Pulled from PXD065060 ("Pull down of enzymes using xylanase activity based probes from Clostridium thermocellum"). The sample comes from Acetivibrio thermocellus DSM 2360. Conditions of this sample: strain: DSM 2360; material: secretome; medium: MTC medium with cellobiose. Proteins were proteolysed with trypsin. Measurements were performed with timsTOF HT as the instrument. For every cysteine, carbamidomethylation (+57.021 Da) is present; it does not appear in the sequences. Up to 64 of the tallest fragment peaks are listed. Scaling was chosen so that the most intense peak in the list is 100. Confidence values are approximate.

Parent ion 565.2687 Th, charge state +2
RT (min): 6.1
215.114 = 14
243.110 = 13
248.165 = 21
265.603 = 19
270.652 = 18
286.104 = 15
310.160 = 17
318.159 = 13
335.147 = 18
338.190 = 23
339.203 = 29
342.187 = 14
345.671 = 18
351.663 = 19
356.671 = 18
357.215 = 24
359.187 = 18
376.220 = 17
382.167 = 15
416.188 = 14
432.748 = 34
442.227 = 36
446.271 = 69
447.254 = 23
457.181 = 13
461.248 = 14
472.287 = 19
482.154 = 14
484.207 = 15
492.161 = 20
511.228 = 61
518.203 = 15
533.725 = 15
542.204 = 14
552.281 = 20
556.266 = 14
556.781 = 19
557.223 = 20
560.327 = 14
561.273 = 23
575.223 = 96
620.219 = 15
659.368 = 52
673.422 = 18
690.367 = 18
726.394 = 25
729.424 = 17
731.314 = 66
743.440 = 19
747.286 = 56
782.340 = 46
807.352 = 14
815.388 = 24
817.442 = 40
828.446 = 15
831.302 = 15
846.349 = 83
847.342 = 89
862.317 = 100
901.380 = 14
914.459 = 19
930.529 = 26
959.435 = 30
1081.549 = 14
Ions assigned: y2 +SH 243.110; y4 +M[Oxidation]Q 518.203; y5 +G 575.223; y7 +GV 731.314; y8 +D 846.349; y9 +L 959.435; y5-CH4SO 511.228; y5-H2O 557.223; y8-CH4SO 782.340; precursor-H2O^2+ 556.266
Match: GLLDGVGM[Oxidation]QSH
Certainty: 98%
Modifications: oxidation on M8; Molecular formula: C46H76N14O17S; Monoisotopic mass: 1128.5234 Da; Precursor error: -0.5 ppm; Bonds covered: 6 of 10; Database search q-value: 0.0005; Protein: Beta-xylanase (Cthe_0912, A3DDW7); Protein's organism: Acetivibrio thermocellus; Observed mass: 1128.523 Da